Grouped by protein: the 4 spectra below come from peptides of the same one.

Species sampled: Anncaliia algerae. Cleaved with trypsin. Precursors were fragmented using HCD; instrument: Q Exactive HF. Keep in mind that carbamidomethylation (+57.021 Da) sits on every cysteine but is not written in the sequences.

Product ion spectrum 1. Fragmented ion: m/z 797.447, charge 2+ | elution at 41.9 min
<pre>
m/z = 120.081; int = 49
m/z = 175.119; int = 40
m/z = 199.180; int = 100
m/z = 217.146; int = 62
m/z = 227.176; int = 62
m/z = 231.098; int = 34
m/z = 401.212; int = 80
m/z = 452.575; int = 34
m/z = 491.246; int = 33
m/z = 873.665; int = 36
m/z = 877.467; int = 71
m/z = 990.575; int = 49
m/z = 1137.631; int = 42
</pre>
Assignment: ILTEFIYTLVPER (confident)
What each peak is: 120.081 [imm F], 175.119 [y1], 199.180 [a2], 227.176 [b2], 231.098 [internal-TE], 401.212 [y3], 877.467 [y7], 990.575 [y8], 1137.631 [y9]

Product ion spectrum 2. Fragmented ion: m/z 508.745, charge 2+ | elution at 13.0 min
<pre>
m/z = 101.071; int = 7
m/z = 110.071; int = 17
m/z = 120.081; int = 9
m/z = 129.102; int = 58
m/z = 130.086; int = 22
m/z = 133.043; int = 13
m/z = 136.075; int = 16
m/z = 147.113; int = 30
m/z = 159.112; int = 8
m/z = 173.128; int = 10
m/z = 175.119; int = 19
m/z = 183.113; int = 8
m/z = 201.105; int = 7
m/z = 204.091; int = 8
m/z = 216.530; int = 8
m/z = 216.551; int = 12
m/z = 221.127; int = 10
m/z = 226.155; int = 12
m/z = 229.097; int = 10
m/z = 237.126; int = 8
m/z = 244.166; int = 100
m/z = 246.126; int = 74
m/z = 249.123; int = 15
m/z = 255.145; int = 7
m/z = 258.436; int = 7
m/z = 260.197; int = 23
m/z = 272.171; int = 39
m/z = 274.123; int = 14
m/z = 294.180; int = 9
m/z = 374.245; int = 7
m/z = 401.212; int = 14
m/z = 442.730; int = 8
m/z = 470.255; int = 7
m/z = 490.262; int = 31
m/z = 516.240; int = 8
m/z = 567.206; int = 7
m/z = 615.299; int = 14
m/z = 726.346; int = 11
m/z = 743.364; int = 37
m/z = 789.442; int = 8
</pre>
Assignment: CIQVDEPR (confident)
What each peak is: 101.071 [imm Q], 133.043 [a1], 175.119 [y1], 246.126 [a2], 255.145 [y2-17], 272.171 [y2], 274.123 [b2], 401.212 [y3], 516.240 [y4], 615.299 [y5], 726.346 [y6-17], 743.364 [y6]

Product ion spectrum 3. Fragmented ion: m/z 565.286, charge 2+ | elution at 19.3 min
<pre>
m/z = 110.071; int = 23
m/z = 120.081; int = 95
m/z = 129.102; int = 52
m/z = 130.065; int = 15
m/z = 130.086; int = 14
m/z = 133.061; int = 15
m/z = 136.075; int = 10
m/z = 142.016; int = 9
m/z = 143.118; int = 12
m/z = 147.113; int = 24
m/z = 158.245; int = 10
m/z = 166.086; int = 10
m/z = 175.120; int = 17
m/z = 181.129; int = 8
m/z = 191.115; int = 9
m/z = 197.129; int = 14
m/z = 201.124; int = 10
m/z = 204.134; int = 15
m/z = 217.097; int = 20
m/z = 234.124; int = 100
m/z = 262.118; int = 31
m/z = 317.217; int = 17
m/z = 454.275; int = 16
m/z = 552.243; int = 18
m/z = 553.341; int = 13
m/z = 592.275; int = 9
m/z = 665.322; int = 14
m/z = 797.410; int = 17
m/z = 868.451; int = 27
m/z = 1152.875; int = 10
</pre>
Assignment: NFAEDVHLGK (confident)
What each peak is: 110.071 [imm H], 120.081 [imm F], 129.102 [y1-18], 130.086 [y1-17], 147.113 [y1], 204.134 [y2], 234.124 [a2], 262.118 [b2], 317.217 [y3], 454.275 [y4], 553.341 [y5], 797.410 [y7], 868.451 [y8]

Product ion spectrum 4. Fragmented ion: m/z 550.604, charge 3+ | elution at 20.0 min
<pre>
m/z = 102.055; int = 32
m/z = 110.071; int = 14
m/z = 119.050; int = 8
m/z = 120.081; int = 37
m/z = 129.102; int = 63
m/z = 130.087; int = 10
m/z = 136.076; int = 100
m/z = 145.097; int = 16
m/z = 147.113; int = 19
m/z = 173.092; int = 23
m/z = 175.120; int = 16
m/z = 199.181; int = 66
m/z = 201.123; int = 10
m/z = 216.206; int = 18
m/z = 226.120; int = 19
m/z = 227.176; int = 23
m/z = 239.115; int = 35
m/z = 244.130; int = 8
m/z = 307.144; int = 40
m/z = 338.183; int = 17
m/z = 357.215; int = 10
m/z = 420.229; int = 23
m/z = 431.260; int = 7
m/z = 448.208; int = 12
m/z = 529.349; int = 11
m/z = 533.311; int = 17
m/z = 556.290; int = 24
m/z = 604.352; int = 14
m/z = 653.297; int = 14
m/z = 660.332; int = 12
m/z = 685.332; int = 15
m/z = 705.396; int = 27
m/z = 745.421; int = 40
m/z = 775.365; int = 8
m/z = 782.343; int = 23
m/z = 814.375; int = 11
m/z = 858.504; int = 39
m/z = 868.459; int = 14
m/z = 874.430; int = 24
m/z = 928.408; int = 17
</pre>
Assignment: THVSNNEYTALLCK (confident)
What each peak is: 102.055 [imm E], 110.071 [imm H], 129.102 [y1-18], 130.087 [y1-17], 136.076 [imm Y], 147.113 [y1], 239.115 [b2], 307.144 [y2], 338.183 [b3], 420.229 [y3], 533.311 [y4], 604.352 [y5], 653.297 [b6], 705.396 [y6], 782.343 [b7], 868.459 [y7]

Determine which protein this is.
Glucose-6-phosphate isomerase (H312_01337, A0A059F2N0).

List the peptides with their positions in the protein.
CIQVDEPR (39-46), THVSNNEYTALLCK (68-81), NFAEDVHLGK (220-229), ILTEFIYTLVPER (488-500).

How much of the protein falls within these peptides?
They account for 45 of the protein's 629 residues (7%).